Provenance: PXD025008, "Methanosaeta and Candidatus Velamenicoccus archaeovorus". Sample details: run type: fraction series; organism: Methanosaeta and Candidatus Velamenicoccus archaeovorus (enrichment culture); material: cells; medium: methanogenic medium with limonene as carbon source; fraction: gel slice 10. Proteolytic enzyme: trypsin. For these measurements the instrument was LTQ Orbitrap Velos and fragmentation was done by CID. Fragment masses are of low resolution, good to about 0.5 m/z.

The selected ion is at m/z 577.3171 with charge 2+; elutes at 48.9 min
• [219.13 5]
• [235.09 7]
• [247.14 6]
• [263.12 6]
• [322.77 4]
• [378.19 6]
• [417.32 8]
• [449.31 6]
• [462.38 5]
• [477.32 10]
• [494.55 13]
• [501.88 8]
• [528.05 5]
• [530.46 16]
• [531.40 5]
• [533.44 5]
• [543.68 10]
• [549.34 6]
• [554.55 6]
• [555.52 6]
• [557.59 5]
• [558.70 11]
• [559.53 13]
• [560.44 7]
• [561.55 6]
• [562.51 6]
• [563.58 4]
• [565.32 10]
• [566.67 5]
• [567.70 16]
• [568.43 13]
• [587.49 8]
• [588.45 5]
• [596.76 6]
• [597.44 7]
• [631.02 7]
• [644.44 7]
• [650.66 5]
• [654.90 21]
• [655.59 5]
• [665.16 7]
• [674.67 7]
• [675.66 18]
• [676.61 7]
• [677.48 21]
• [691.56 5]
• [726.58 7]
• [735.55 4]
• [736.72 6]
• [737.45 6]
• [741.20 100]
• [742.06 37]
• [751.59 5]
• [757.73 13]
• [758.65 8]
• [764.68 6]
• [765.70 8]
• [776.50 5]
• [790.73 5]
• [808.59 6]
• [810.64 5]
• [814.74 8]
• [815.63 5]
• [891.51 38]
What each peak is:
* 417.32 = y4
* 530.46 = y5
* 677.48 = y6
* 776.50 = y7
* 891.51 = y8
* 263.12 = b2
* 378.19 = b3
* 477.32 = b4
* 737.45 = b6
* 808.59 = b7
* 449.31 = a4
* 568.43 = precursor-18^2
* 531.40 = y5 iso1
Peptide candidates: {"YVDVFLAAQK": "secure, 99%"}
Modified residues: none
Theoretical neutral mass: 1152.6179 Da
Precursor error: +1.5 ppm
Matched intensity: 22%
Bonds covered: 6 of 9
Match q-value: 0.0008
Precursor neutral mass: 1152.620 Da
Order not fixed by the main ion series: Y1-V2, A8-K10